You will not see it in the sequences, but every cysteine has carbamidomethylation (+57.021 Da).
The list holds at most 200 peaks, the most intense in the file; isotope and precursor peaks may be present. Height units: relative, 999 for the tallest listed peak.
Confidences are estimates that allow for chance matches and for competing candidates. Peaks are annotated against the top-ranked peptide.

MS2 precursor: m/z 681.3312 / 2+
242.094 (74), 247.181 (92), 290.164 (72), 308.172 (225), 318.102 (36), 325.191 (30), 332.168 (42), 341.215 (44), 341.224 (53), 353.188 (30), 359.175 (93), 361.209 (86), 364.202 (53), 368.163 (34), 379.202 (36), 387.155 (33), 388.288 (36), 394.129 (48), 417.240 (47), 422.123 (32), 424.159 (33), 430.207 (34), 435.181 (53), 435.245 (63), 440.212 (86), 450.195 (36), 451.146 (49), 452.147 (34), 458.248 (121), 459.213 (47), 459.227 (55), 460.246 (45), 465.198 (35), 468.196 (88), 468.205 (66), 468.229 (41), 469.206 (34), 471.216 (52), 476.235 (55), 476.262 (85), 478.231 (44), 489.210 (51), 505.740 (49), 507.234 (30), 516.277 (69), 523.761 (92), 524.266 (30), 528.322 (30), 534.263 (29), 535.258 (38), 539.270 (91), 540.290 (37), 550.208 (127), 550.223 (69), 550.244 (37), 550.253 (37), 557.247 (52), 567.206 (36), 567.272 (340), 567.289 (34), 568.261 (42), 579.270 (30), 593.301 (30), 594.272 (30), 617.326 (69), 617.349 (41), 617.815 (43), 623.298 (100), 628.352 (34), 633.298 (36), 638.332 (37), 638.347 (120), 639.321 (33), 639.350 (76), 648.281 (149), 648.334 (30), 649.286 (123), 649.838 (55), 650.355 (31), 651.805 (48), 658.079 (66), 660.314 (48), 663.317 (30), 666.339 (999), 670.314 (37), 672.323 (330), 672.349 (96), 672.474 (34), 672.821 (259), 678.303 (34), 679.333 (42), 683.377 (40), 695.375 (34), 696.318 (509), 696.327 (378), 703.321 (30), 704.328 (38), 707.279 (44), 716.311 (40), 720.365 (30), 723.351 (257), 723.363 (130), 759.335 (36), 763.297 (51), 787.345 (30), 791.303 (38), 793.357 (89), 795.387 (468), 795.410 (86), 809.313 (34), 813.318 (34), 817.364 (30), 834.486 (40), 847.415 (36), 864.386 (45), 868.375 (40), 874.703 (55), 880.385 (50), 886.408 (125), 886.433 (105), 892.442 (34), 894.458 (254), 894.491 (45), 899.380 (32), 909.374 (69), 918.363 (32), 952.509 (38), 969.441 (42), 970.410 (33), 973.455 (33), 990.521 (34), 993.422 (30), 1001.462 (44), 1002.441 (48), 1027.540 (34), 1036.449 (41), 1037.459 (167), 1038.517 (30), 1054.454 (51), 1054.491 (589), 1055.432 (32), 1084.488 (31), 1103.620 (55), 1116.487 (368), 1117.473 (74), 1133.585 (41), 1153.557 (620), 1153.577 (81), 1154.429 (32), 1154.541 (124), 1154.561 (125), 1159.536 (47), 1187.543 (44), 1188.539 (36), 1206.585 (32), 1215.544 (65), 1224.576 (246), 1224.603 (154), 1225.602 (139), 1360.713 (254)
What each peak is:
666.34 b6
1153.56 y10
1054.49 y9
696.32 y6
795.39 y7
1116.49 b10
567.27 b5
672.32 precursor-H2O++
672.82 precursor-H2O++ iso1
894.46 y8
308.17 b3
1037.46 y9-NH3
1224.60 y11
1225.60 y11 iso1
723.36 b7
638.35 a6
886.43 b8
359.18 int VCV
361.21 y3
639.35 a6 iso1
290.16 b3-H2O
468.21 b4
1215.54 b11
476.24 y4
451.15 int GYDD
459.21 y4-NH3
1001.46 b9
450.20 b4-H2O
469.21 b4 iso1
678.30 y6-H2O
973.46 a9
1206.59 y11-H2O
648.33 b6-H2O
Suggested sequence: HAVCVVGYDDVK, very strong
Elemental formula: C59H92N16O19S
Monoisotopic mass: 1360.6445 Da
Mass error: +2.4 ppm
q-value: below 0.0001
Protein: Peptidase C1A papain C-terminal domain-containing protein (D1632_06025, A0A3M7LAY4)
Position in protein: 227-238
Order not shown by the fragments: none

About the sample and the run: Origin (species): Chryseobacterium nematophagum. Sample details: material: culture supernatant (secreted proteins); genotype: wild type; time: overnight culture; extract: TCA precipitation. Cleavage enzyme: trypsin. Instrument used: timsTOF HT.